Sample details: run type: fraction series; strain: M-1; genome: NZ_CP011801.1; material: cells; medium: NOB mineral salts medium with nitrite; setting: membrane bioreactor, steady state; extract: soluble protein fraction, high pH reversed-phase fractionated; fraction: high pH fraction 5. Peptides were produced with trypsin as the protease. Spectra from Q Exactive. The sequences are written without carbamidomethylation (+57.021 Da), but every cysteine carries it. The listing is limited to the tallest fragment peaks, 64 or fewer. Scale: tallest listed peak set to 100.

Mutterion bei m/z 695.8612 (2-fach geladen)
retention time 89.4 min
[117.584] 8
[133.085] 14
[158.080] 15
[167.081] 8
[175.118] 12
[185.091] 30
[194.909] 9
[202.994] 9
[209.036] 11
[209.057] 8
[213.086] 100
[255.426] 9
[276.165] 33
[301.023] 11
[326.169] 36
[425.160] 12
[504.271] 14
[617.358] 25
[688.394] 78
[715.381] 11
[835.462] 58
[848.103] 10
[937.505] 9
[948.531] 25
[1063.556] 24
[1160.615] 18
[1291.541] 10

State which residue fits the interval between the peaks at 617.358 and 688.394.
A difference of 71.036 is observed; it matches alanine (A), residue mass 71.037.

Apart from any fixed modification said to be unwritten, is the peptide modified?
No modifications to list.

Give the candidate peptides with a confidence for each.
ETPDLFALVETR
Estimated confidence: 99%

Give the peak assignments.
213.086 is b2-18, 688.394 is y6, 835.462 is y7, 326.169 is int. PDL, 276.165 is y2, 617.358 is y5, 1160.615 is y10, 504.271 is y4, 175.118 is y1, 425.160 is b4-18

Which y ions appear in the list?
y1, y2, y4, y5, y6, y7 and y10.

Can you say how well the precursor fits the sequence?
A theoretical m/z of 695.8643 puts the error at -4.4 ppm.

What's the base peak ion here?
m/z 213.086 is labelled b2-18, which refers to the first 2 residues (ET), charge 1+ after loss of water.

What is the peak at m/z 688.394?
That's y6 at m/z 688.394, in other words the last 6 residues (ALVETR), charge 1+.